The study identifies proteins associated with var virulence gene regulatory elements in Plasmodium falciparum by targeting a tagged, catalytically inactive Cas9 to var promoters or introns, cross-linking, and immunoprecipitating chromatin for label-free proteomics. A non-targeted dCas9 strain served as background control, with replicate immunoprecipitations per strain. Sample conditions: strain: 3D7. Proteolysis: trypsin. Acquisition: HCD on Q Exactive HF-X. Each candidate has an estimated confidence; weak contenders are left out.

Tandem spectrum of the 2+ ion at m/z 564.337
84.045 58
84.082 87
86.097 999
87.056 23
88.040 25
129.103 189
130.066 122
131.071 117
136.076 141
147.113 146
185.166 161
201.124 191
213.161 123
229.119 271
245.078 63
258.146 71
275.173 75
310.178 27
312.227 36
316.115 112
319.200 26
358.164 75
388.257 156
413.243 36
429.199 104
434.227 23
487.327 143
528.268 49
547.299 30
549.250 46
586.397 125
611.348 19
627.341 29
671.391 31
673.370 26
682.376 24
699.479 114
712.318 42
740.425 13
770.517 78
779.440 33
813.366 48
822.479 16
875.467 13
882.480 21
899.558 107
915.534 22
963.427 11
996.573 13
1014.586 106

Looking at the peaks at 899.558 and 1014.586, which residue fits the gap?
The gap comes to 115.028. The residue that fits is aspartate (D), residue mass 115.027.

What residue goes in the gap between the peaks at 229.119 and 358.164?
They sit 129.045 apart, and that matches glutamate (E) (residue mass 129.043).

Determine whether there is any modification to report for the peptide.
No, nothing to report.

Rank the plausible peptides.
IDEALVVLQK (confidence 99%)

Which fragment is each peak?
147.113 = y1 +K, 275.173 = y2 +Q, 388.257 = y3 +L, 487.327 = y4 +V, 586.397 = y5 +V, 699.479 = y6 +L, 770.517 = y7 +A, 899.558 = y8 +E, 1014.586 = y9 +D, 229.119 = b2 +ID, 358.164 = b3 +E, 429.199 = b4 +A, 740.425 = b7 +LVV, 129.103 = y1-H2O, 258.146 = y2-NH3, 996.573 = y9-H2O, 201.124 = a2, 185.166 = internal LV-CO, 213.161 = internal LV, 245.078 = internal DE, 312.227 = internal LVV, 316.115 = internal DEA, 413.243 = internal EALV, 84.045 = immonium E-H2O, 84.082 = immonium K-NH3, 86.097 = immonium L/I, 88.040 = immonium D

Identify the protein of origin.
Polyadenylate-binding protein (PF3D7_1224300, Q8I5H4), residues 864 to 873.

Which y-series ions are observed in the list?
y1, y2, y3, y4, y5, y6, y7, y8 and y9.

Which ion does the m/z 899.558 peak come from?
The m/z 899.558 peak is y8, meaning the last 8 residues (EALVVLQK), charge 1+.